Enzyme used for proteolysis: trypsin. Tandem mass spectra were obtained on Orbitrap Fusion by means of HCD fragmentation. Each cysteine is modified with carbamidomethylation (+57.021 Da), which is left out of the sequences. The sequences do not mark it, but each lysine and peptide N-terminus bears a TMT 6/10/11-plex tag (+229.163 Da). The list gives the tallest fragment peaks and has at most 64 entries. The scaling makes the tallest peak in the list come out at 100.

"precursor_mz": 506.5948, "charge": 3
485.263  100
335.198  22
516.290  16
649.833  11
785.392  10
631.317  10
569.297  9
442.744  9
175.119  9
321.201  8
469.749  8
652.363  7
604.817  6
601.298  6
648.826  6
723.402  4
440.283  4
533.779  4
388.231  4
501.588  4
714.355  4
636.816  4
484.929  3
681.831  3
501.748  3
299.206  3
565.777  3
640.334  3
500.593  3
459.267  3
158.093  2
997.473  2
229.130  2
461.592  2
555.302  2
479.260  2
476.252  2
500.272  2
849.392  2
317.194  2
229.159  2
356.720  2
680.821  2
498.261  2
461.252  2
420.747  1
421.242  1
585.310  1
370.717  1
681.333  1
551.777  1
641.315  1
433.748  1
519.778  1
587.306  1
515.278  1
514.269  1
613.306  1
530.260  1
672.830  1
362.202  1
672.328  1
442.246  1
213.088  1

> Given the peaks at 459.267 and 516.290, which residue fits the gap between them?
Gap: 57.023 | Match: glycine (G) | Residue mass: 57.021

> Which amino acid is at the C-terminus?
R, arginine.

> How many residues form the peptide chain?
13 residues in total.

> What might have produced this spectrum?
ARPDAM(+15.99)DGAAAAR (prob. 99%)

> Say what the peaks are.
y_1-NH3 at 158.093 | y_1 at 175.119 | y_2-NH3 at 229.130 | b_2^2 at 229.159 | y_3 at 317.194 | b_4^2 at 335.198 | b_5-NH3^2 at 362.202 | b_5^2 at 370.717 | y_4 at 388.231 | b_2-NH3 at 440.283 | y_5-NH3 at 442.246 | y_5 at 459.267 | prec-CH4SO^3 at 485.263 | prec-H2O^3 at 500.593 | b_7^2 at 501.748 | y_6 at 516.290 | b_8^2 at 530.260 | b_9^2 at 565.777 | b_10^2 at 601.298 | y_7-H2O at 613.306 | y_7 at 631.317 | b_11^2 at 636.816 | b_4-NH3 at 652.363 | b_12^2 at 672.328 | b_12^2 13C at 672.830 | y_8-CH4SO at 714.355 | b_5-NH3 at 723.402 | y_9-CH4SO at 785.392 | y_9 at 849.392 | y_11-CH4SO at 997.473